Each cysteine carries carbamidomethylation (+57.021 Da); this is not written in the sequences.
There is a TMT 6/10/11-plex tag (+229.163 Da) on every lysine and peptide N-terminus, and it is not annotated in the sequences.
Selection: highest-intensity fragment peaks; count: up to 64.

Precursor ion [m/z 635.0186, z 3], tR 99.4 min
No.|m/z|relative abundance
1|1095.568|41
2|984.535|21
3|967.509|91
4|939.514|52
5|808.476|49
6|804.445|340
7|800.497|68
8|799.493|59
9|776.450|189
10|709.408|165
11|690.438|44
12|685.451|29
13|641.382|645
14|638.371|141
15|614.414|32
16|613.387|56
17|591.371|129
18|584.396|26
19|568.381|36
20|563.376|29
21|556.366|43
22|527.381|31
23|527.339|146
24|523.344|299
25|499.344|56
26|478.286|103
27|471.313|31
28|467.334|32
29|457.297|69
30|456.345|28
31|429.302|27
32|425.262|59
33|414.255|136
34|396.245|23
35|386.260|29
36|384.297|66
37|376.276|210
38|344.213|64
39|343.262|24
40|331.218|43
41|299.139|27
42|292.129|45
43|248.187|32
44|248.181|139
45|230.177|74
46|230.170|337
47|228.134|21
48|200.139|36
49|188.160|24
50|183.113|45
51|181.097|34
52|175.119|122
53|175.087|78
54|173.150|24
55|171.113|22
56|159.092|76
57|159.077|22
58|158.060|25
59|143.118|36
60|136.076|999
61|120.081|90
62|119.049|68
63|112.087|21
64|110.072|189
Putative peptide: PSINYYQVADFK
Confidence in the match: confident, 99%
Next best: none close
Modified residues: only the fixed ones
Formula: C84[13C]8H137N17[15N]2O24
Error: +2.5 ppm
Intensity explained: 67%
Backbone bonds with an ion: 10 of 11
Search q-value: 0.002
Neutral mass: 1902.034 Da
Explained peaks: 120.081 (immonium F) | 136.076 (immonium Y) | 143.118 (internal-VA-CO) | 171.113 (internal-VA) | 200.139 (internal-IN-CO) | 228.134 (internal-IN) | 230.170 (whole tag) | 292.129 (internal-YQ) | 376.276 (y1) | 386.260 (a2) | 396.245 (b2-H2O) | 414.255 (b2) | 499.344 (a3) | 523.344 (y2) | 527.339 (b3) | 613.387 (a4) | 638.371 (y3) | 641.382 (b4) | 709.408 (y4) | 776.450 (a5) | 804.445 (b5) | 808.476 (y5) | 939.514 (a6) | 967.509 (b6) | 1095.568 (b7)

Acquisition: Sample source (organism): Homo sapiens. Enzyme used for proteolysis: trypsin. Mass spectrometer: Q Exactive HF. Fragmentation method: HCD.